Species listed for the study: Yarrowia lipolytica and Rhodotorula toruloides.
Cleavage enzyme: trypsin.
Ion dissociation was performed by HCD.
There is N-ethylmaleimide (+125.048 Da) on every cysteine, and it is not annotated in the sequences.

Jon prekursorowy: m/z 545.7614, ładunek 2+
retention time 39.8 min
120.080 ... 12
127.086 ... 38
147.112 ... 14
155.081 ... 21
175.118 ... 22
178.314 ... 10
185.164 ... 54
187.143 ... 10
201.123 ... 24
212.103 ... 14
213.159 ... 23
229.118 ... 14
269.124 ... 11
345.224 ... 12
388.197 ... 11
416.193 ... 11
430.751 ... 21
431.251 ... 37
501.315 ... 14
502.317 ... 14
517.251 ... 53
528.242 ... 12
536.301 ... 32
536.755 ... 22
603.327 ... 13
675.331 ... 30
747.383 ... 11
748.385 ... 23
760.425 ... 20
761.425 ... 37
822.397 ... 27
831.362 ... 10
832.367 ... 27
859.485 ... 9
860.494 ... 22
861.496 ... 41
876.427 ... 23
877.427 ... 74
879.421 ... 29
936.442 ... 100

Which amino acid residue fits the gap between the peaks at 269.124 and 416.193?
The interval measures 147.069 and matches phenylalanine (F), residue mass 147.068.

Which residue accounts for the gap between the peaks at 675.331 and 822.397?
The spacing of 147.066 matches phenylalanine (F), whose residue mass is 147.068.

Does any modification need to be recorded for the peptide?
None.

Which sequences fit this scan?
* GPGGFEEIER, probability 0.99

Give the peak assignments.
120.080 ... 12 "F immonium"
127.086 ... 38 "a2"
147.112 ... 14 "none"
155.081 ... 21 "b2"
175.118 ... 22 "y1"
178.314 ... 10 "none"
185.164 ... 54 "none"
187.143 ... 10 "none"
201.123 ... 24 "none"
212.103 ... 14 "b3"
213.159 ... 23 "none"
229.118 ... 14 "none"
269.124 ... 11 "b4"
345.224 ... 12 "none"
388.197 ... 11 "a5"
416.193 ... 11 "b5"
430.751 ... 21 "none"
431.251 ... 37 "none"
501.315 ... 14 "none"
502.317 ... 14 "none"
517.251 ... 53 "y9 2+"
528.242 ... 12 "none"
536.301 ... 32 "none"
536.755 ... 22 "precursor-H2O 2+"
603.327 ... 13 "none"
675.331 ... 30 "y5"
747.383 ... 11 "none"
748.385 ... 23 "none"
760.425 ... 20 "none"
761.425 ... 37 "none"
822.397 ... 27 "y6"
831.362 ... 10 "none"
832.367 ... 27 "none"
859.485 ... 9 "none"
860.494 ... 22 "none"
861.496 ... 41 "none"
876.427 ... 23 "none"
877.427 ... 74 "none"
879.421 ... 29 "y7"
936.442 ... 100 "y8"

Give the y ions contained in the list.
y1, y5, y6, y7, y8 and y9.

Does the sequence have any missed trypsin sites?
The peptide contains none.